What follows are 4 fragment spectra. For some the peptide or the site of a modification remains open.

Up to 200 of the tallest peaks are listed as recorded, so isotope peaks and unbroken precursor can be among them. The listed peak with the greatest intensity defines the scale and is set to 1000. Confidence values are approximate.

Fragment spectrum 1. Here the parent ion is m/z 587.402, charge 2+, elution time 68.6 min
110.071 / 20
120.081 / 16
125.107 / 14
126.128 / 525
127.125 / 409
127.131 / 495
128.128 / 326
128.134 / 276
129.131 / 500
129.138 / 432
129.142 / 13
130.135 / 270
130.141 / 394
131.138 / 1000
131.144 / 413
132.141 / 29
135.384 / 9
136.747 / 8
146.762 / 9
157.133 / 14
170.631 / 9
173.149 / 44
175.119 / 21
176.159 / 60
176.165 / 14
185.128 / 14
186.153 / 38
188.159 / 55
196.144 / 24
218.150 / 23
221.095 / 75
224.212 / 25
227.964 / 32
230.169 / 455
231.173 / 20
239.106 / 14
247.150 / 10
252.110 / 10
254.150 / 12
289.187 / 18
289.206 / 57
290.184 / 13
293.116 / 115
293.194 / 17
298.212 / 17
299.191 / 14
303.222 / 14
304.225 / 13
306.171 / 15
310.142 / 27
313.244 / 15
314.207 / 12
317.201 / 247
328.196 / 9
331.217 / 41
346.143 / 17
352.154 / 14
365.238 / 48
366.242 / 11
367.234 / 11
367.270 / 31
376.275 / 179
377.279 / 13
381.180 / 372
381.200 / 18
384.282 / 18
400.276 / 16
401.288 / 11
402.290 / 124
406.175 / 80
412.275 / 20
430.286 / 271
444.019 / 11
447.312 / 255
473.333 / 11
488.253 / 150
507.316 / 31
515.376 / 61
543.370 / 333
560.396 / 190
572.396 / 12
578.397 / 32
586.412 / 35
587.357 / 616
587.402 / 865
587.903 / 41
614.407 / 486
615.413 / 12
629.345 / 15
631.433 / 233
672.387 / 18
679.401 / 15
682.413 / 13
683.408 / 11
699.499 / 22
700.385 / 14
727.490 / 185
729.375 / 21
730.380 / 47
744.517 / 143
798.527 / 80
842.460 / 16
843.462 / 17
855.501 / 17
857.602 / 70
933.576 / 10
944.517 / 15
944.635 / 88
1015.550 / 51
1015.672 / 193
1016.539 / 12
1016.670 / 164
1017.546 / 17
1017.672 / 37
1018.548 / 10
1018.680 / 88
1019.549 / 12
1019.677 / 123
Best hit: (+229.16)-SLLAIAK(+229.16) (prob. 80%); or (+229.16)-SILALAK(+229.16) (prob. 15%)
Explained peaks (best match):
m/z 126.128: reporter
m/z 127.125: reporter
m/z 127.131: reporter
m/z 128.128: reporter
m/z 128.134: reporter
m/z 129.131: reporter
m/z 129.138: reporter
m/z 129.142: reporter
m/z 130.135: reporter
m/z 130.141: reporter
m/z 131.138: reporter
m/z 131.144: reporter
m/z 132.141: reporter iso1
m/z 157.133: LA-CO internal
m/z 185.128: LA internal
m/z 230.169: whole tag
m/z 231.173: whole tag iso1
m/z 289.206: a1
m/z 298.212: LLA internal
m/z 317.201: b1
m/z 376.275: y1
m/z 377.279: y1 iso1
m/z 402.290: a2
m/z 412.275: b2-H2O
m/z 430.286: b2
m/z 447.312: y2
m/z 515.376: a3
m/z 543.370: b3
m/z 560.396: y3
m/z 578.397: prec-H2O++
m/z 586.412: a4
m/z 587.402: prec++
m/z 587.903: prec++ iso1
m/z 614.407: b4
m/z 615.413: b4 iso1
m/z 631.433: y4
m/z 699.499: a5
m/z 727.490: b5
m/z 744.517: y5
m/z 798.527: b6
m/z 857.602: y6

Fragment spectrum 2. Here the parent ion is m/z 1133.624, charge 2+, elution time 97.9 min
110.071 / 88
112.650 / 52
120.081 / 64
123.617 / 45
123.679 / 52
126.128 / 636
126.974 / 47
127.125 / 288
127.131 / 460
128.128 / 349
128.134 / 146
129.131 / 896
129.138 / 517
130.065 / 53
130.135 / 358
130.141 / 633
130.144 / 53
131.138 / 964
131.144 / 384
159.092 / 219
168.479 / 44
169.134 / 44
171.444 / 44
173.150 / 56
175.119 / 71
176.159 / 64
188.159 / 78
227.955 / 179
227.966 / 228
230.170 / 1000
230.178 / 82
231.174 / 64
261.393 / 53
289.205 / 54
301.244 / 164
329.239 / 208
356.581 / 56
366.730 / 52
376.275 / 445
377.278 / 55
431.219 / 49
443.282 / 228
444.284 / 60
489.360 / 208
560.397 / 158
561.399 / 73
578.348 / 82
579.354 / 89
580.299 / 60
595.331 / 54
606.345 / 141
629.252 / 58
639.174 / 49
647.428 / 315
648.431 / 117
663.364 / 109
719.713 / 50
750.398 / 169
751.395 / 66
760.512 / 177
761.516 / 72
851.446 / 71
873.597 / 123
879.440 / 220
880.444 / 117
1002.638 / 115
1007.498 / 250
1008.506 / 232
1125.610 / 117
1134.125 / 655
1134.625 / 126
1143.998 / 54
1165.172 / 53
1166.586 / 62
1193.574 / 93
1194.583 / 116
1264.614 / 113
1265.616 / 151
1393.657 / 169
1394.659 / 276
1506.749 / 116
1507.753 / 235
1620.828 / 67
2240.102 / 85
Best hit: (+229.16)-VNYGSEQWAELISALK(+229.16) (prob. 99%)
Explained peaks:
m/z 126.128: reporter
m/z 127.125: reporter
m/z 127.131: reporter
m/z 128.128: reporter
m/z 128.134: reporter
m/z 129.131: reporter
m/z 129.138: reporter
m/z 130.135: reporter
m/z 130.141: reporter
m/z 130.144: reporter
m/z 131.138: reporter
m/z 131.144: reporter
m/z 159.092: immonium W
m/z 230.170: whole tag
m/z 231.174: whole tag iso1
m/z 301.244: a1
m/z 329.239: b1
m/z 376.275: y1
m/z 377.278: y1 iso1
m/z 443.282: b2
m/z 444.284: b2 iso1
m/z 489.360: y2
m/z 560.397: y3
m/z 561.399: y3 iso1
m/z 578.348: a3
m/z 606.345: b3
m/z 647.428: y4
m/z 648.431: y4 iso1
m/z 663.364: b4
m/z 750.398: b5
m/z 751.395: b5 iso1
m/z 760.512: y5
m/z 761.516: y5 iso1
m/z 851.446: a6
m/z 873.597: y6
m/z 879.440: b6
m/z 880.444: b6 iso1
m/z 1002.638: y7
m/z 1007.498: b7
m/z 1008.506: b7 iso1
m/z 1193.574: b8
m/z 1194.583: b8 iso1
m/z 1264.614: b9
m/z 1265.616: b9 iso1
m/z 1393.657: b10
m/z 1394.659: b10 iso1
m/z 1506.749: b11

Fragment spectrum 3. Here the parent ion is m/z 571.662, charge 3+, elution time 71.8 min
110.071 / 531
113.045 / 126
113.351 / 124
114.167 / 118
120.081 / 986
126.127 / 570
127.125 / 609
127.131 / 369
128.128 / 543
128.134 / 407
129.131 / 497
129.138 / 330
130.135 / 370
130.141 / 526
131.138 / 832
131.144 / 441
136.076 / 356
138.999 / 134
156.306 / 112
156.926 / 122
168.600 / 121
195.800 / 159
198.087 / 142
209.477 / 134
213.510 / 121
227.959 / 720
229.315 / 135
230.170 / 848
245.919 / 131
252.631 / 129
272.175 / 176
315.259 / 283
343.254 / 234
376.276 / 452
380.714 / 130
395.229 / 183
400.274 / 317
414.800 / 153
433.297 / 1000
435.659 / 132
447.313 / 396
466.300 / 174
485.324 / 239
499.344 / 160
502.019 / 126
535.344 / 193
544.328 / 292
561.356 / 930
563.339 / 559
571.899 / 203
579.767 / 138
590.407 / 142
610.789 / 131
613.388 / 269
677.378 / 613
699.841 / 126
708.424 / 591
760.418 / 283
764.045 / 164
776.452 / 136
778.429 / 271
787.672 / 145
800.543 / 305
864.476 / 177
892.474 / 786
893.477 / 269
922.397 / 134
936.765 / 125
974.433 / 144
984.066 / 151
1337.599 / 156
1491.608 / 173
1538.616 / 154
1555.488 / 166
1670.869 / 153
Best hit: (+229.16)-LGYNTNIFQGK(+229.16) (prob. 99%)
Explained peaks:
m/z 120.081: immonium F
m/z 126.127: reporter
m/z 127.125: reporter
m/z 127.131: reporter
m/z 128.128: reporter
m/z 128.134: reporter
m/z 129.131: reporter
m/z 129.138: reporter
m/z 130.135: reporter
m/z 130.141: reporter
m/z 131.138: reporter
m/z 131.144: reporter
m/z 136.076: immonium Y
m/z 230.170: whole tag
m/z 315.259: a1
m/z 343.254: b1
m/z 376.276: y1
m/z 400.274: b2
m/z 433.297: y2
m/z 535.344: a3
m/z 544.328: y3-NH3
m/z 561.356: y3
m/z 563.339: b3
m/z 677.378: b4
m/z 708.424: y4
m/z 760.418: b5-H2O
m/z 778.429: b5
m/z 864.476: a6
m/z 892.474: b6
m/z 893.477: b6 iso1

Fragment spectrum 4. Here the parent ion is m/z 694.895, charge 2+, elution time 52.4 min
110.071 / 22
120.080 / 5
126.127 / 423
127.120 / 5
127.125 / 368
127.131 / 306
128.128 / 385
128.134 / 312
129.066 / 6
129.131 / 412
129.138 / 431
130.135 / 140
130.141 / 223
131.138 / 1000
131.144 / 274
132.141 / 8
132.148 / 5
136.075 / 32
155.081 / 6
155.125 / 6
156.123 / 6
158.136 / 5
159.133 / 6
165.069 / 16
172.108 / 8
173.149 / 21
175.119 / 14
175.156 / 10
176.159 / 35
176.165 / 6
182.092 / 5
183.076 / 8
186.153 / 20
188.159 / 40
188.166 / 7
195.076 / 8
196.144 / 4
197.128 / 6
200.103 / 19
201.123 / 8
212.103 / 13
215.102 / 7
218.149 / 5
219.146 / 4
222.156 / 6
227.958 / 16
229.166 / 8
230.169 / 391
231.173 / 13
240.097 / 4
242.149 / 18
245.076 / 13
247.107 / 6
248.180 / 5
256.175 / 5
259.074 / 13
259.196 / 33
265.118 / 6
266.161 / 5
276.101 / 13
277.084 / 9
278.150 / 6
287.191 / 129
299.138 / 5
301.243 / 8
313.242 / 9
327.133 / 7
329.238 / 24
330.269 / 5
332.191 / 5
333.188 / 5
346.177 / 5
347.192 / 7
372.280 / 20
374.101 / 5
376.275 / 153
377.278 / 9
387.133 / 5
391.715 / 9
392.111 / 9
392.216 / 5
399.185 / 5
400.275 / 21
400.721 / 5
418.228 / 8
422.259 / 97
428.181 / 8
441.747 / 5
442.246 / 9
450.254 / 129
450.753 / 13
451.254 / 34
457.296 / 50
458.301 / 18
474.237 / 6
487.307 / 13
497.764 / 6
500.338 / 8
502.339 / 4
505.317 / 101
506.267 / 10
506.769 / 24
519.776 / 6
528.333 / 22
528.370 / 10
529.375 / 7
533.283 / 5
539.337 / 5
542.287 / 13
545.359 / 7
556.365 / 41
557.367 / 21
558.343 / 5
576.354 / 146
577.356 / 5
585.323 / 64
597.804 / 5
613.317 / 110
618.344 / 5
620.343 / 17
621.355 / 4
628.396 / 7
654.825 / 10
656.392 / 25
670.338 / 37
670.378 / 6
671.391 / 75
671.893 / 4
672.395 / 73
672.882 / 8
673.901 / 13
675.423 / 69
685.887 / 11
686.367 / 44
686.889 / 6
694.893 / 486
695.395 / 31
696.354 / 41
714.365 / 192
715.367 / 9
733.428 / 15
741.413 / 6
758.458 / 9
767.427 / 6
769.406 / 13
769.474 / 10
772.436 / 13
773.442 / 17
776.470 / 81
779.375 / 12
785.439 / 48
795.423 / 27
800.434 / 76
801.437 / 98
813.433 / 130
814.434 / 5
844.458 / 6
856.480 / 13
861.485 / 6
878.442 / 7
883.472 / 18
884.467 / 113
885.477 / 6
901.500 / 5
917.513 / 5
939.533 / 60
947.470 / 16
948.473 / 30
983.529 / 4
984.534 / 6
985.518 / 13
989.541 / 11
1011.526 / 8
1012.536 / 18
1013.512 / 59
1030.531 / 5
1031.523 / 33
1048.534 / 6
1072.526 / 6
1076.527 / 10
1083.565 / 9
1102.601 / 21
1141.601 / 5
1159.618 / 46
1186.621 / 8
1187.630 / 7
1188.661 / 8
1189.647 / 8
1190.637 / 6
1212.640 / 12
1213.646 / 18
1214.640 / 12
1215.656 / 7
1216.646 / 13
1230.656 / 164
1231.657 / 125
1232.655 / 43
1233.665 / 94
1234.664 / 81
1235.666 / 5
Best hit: (+229.16)-GYYTVAEK(+229.16) (prob. 99%)
Protein: Protein flightless-1 (fliI, Q24020)
Explained peaks:
m/z 126.127: reporter
m/z 127.120: reporter
m/z 127.125: reporter
m/z 127.131: reporter
m/z 128.128: reporter
m/z 128.134: reporter
m/z 129.131: reporter
m/z 129.138: reporter
m/z 130.135: reporter
m/z 130.141: reporter
m/z 131.138: reporter
m/z 131.144: reporter
m/z 132.141: reporter iso1
m/z 132.148: reporter iso1
m/z 136.075: immonium Y
m/z 201.123: TV internal
m/z 230.169: whole tag
m/z 231.173: whole tag iso1
m/z 247.107: YT-H2O internal
m/z 259.196: a1
m/z 265.118: YT internal
m/z 287.191: b1
m/z 299.138: YY-CO internal
m/z 327.133: YY internal
m/z 376.275: y1
m/z 377.278: y1 iso1
m/z 422.259: a2
m/z 428.181: YYT internal
m/z 450.254: b2
m/z 451.254: b2 iso1
m/z 487.307: y2-H2O
m/z 505.317: y2
m/z 558.343: y3-H2O
m/z 576.354: y3
m/z 577.356: y3 iso1
m/z 585.323: a3
m/z 613.317: b3
m/z 675.423: y4
m/z 685.887: prec-H2O++
m/z 686.367: a4
m/z 694.893: prec++
m/z 695.395: prec++ iso1
m/z 714.365: b4
m/z 715.367: b4 iso1
m/z 758.458: y5-H2O
m/z 776.470: y5
m/z 785.439: a5
m/z 795.423: b5-H2O
m/z 813.433: b5
m/z 814.434: b5 iso1
m/z 856.480: a6
m/z 884.467: b6
m/z 885.477: b6 iso1
m/z 939.533: y6
m/z 985.518: a7
m/z 1013.512: b7
m/z 1102.601: y7

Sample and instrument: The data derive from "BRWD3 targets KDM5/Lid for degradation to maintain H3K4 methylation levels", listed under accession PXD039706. The material is from Drosophila melanogaster. Experimental condition: material: embryos; time: 18-24 h after egg laying; extract: anti-HA immunoprecipitation; mixed conditions: BRWD3-HA IP and Oregon-R control IP, 3 replicates each. Enzyme: trypsin. The peptide ions were fragmented by HCD; the mass spectrometer was Orbitrap Fusion.